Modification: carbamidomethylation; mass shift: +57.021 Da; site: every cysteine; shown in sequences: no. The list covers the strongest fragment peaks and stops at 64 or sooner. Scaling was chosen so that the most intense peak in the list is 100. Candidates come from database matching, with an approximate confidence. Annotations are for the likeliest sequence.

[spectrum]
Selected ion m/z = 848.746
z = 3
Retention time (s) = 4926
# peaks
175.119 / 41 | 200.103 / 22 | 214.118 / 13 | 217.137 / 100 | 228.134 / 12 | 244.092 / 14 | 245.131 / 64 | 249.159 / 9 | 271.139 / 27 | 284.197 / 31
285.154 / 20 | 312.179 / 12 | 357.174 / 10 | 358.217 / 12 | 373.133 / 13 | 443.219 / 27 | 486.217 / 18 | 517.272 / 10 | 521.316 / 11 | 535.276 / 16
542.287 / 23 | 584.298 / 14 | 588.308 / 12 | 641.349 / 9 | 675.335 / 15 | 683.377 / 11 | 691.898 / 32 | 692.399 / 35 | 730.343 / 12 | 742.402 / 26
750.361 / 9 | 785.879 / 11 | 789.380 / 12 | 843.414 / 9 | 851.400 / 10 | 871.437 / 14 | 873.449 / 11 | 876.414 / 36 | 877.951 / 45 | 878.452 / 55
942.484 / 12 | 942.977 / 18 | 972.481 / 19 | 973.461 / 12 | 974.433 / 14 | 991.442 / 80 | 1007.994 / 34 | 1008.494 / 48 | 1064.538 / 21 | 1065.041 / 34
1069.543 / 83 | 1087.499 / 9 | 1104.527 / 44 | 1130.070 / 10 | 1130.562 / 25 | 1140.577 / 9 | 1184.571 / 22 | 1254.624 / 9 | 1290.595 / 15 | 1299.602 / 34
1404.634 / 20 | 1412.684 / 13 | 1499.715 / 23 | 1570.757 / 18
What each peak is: 175.119 y1, 217.137 a2, 228.134 internal IN, 244.092 internal NE, 245.131 b2, 312.179 y2, 357.174 internal INE, 358.217 b3, 373.133 internal NEE, 443.219 y3, 486.217 internal INEE, 535.276 y9(2+), 542.287 y4, 641.349 y5, 730.343 b6, 742.402 y6, 750.361 y13(2+), 785.879 y14(2+), 851.400 y15(2+), 871.437 y7, 1069.543 y9, 1184.571 y10, 1299.602 y11, 1412.684 y12, 1499.715 y13, 1570.757 y14
Ranking:
1) MIINEELMASLDDPTETVVMHR (confidence 0.99)
PTMs: none
Molecular formula: C107H178N28O37S3
Monoisotopic mass: 2543.2070 Da
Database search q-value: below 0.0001
Protein's organism: Nasonia vitripennis
Precursor neutral mass: 2543.216 Da

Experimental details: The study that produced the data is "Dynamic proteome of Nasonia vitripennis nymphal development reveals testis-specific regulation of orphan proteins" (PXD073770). Species of origin: Nasonia vitripennis. Protein digestion was performed with trypsin. Instrument: Q Exactive HF.